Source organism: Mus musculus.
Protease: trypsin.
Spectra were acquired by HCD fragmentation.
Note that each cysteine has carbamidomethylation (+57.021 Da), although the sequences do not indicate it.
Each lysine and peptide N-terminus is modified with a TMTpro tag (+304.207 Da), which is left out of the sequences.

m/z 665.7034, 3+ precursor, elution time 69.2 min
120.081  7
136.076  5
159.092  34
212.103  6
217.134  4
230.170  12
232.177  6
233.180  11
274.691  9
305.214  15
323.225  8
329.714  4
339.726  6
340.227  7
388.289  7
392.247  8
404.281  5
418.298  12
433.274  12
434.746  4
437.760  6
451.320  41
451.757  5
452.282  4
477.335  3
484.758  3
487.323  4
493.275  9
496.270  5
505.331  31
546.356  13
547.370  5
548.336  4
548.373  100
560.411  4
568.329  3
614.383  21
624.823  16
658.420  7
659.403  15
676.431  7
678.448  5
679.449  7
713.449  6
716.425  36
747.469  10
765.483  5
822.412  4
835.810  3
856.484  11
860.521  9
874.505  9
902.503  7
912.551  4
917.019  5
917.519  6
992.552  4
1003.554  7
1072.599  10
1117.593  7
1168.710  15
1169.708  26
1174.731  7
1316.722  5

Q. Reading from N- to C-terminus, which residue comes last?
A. Lysine (K)

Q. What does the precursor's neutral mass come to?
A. Take the m/z, subtract 1.00728, multiply what remains by 3, and you get 1994.088 Da.

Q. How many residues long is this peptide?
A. 12 residues in total.

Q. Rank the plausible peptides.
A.
- SLPNWTNMAQPK [0.99]

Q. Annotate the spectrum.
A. y1 451.320; y2 548.373; y2++ 274.691; y3 676.431; y4 747.469; y6 992.552; b1 392.247; b2 505.331; b4 716.425; b5 902.503; b6 1003.554; b7 1117.593; y3-H2O 658.420; y3-NH3 659.403; b2-H2O 487.323; a2 477.335; a5 874.505; internal-PN 212.103; Imm-W 159.092; cleaved tag 305.214

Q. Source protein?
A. Exocyst complex component 4 (Exoc4, O35382), residues 652 to 663.

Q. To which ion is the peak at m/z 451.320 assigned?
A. m/z 451.320 represents y1, namely the last residue (K), charge 1+.

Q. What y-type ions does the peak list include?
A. y1, y2, y3, y4 and y6.

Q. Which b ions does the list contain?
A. b1, b2, b4, b5, b6 and b7.